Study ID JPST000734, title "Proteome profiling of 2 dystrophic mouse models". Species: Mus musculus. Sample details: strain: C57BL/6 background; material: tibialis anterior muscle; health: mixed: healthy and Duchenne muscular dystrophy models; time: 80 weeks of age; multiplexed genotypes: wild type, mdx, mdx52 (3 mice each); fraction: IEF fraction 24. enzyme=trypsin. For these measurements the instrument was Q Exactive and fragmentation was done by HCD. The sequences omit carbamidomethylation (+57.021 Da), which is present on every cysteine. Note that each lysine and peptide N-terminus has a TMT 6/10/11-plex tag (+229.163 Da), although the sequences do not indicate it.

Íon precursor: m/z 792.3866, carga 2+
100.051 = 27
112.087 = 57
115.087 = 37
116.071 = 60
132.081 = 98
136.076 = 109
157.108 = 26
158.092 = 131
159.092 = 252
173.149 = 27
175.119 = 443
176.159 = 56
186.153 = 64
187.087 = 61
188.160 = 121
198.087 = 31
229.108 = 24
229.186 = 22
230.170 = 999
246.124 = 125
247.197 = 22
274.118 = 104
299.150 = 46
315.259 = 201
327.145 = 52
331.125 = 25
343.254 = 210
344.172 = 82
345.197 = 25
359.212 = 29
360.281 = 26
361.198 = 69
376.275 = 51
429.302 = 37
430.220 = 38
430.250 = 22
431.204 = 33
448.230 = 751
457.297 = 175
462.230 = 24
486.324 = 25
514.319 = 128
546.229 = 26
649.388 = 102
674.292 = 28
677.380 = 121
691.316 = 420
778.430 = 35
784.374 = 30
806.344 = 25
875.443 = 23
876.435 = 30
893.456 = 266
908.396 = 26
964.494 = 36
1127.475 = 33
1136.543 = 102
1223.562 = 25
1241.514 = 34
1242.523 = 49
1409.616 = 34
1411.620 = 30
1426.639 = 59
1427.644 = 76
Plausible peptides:
1) LNGYTDAGDSWR, 99%
PTMs: only the fixed ones
Chemical formula: C66[13C]4H103N18[15N]O23
Theoretical neutral mass: 1582.7579 Da
Share of listed intensity explained: 82%
Bonds covered: 10 of 11
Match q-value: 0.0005
Protein: Angiotensin-converting enzyme (Ace, P09470)
Species: Mus musculus
Measured neutral mass: 1582.759 Da
Peak annotations: 175.119 (y1); 361.198 (y2); 448.230 (y3); 691.316 (y6); 806.344 (y7); 1127.475 (y10); 1241.514 (y11); 343.254 (b1); 457.297 (b2); 514.319 (b3); 677.380 (b4); 778.430 (b5); 893.456 (b6); 964.494 (b7); 1136.543 (b9); 157.108 (y1-18); 158.092 (y1-17); 344.172 (y2-17); 430.220 (y3-18); 431.204 (y3-17); 546.229 (y4-17); 674.292 (y6-17); 875.443 (b6-18); 876.435 (b6-17); 315.259 (a1); 429.302 (a2); 486.324 (a3); 649.388 (a4); 246.124 (int. SW-28); 274.118 (int. SW); 331.125 (int. AGDS); 112.087 (imm. R-17); 136.076 (imm. Y); 159.092 (imm. W); 230.170 (whole tag); 1242.523 (y11 isotope)